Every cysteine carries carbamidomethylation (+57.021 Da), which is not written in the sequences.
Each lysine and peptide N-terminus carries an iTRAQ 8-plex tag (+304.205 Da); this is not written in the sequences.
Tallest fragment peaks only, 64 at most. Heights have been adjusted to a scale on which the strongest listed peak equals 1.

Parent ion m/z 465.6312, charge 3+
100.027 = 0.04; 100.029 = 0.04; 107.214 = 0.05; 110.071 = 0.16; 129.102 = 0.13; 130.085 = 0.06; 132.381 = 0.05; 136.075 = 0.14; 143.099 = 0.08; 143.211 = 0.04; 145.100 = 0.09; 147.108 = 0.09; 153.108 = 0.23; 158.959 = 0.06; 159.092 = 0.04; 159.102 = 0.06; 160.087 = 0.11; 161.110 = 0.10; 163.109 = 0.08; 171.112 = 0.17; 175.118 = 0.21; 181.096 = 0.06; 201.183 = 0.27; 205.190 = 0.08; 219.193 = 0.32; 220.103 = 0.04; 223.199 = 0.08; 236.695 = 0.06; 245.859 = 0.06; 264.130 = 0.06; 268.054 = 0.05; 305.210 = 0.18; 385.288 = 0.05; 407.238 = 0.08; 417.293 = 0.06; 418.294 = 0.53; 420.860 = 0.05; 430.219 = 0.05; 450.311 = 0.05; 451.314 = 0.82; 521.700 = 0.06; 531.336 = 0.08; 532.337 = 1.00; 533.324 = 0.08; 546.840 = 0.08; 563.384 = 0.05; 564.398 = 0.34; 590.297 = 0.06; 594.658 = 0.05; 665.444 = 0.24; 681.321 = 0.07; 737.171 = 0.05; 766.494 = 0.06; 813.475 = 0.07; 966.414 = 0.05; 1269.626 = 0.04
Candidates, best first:
1) INPTTLK 99%
Modifications: only the fixed ones
Elemental formula: C49[13C]14H111N15[15N]2O17
Mass error: -2.6 ppm
Matched intensity: 44%
Cleavages seen: 6 of 6
Neutral mass: 1393.872 Da
Peak labels:
- 451.314: y1
- 564.398: y2
- 665.444: y3
- 766.494: y4
- 418.294: b1
- 532.337: b2
- 813.475: b5-18
- 305.210: intact tag

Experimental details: The sample derives from Phaeodactylum tricornutum. Acquired on LTQ Orbitrap Velos.